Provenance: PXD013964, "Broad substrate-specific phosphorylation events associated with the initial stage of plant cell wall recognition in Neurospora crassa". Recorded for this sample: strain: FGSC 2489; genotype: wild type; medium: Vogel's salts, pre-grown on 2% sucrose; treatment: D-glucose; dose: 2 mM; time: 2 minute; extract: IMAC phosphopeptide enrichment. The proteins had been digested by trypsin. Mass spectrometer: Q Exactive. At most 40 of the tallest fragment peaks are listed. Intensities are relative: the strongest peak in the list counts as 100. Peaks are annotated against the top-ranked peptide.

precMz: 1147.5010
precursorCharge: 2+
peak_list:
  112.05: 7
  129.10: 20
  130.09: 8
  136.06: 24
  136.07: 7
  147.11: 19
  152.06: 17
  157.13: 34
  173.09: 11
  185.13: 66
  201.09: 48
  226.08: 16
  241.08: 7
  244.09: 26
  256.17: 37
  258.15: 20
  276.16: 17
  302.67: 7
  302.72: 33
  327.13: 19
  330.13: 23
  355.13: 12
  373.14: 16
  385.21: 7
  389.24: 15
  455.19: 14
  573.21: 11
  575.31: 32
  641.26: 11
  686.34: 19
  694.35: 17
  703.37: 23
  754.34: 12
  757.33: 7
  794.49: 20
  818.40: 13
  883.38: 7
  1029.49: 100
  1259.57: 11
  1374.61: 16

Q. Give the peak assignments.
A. 147.11 is y1, 276.16 is y2, 389.24 is y3, 575.31 is y5, 703.37 is y6, 818.40 is y7, 1029.49 is y9, 1259.57 is y11, 1374.61 is y12, 185.13 is b2, 256.17 is b3, 385.21 is b4, 757.33 is b7, 129.10 is y1-H2O, 130.09 is y1-NH3, 258.15 is y2-H2O, 686.34 is y6-NH3, 157.13 is a2, 173.09 is int. AE-CO, 201.09 is int. AE, 226.08 is int. EN-H2O, 244.09 is int. EN, 327.13 is int. PND, 330.13 is int. AEE, 355.13 is int. EEN-H2O, 373.14 is int. EEN, 455.19 is int. PNDQ, 641.26 is int. PNDQGE, 136.07 is imm(Y)

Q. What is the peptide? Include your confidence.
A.
1) ALAEENEYDTEPNDQGEIEK 99%

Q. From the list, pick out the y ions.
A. y1, y2, y3, y5, y6, y7, y9, y11 and y12.

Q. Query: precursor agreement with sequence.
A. The m/z calculates to 1147.5008, so the error is +0.2 ppm.

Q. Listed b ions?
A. b2, b3, b4 and b7.

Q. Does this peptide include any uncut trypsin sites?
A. Zero.